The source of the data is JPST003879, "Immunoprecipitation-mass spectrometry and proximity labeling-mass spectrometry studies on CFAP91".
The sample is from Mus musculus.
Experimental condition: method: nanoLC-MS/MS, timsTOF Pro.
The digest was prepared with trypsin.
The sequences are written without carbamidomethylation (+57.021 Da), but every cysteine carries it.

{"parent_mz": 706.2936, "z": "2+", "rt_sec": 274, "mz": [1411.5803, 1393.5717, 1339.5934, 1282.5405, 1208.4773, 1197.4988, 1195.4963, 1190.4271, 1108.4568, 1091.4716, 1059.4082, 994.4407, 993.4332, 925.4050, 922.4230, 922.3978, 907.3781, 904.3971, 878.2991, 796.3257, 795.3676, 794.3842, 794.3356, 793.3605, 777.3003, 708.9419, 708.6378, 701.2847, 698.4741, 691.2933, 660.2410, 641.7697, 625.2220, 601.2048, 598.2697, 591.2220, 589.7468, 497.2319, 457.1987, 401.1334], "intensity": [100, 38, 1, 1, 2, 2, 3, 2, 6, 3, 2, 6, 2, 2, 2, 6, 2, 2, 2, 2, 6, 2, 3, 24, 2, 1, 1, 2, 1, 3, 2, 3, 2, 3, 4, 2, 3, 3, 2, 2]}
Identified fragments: 793.3605 = y8; 922.4230 = y9; 993.4332 = y10; 497.2319 = y10(2+); 1108.4568 = y11; 1195.4963 = y12; 1282.5405 = y13; 641.7697 = y13(2+); 878.2991 = b9; 1208.4773 = b12; 904.3971 = y9-H2O; 589.7468 = y12-NH3(2+); 401.1334 = b4-H2O; 601.2048 = b6-H2O; 1190.4271 = b12-H2O; 1411.5803 = parent
First choice: ESSDAESGDSKDGK
P(correct): 99%
Modified residues: none
Formula: C53H86N16O29
Theoretical neutral mass: 1410.5747 Da
Precursor error: -1.4 ppm
Intensity explained: 61%
Backbone bonds with an ion: 8 of 13
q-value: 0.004
Protein match: Cylicin-1 (Cylc1, A0A1B0GR13)
Residues the ladder does not order: S7-D9, S10-D12, G13-K14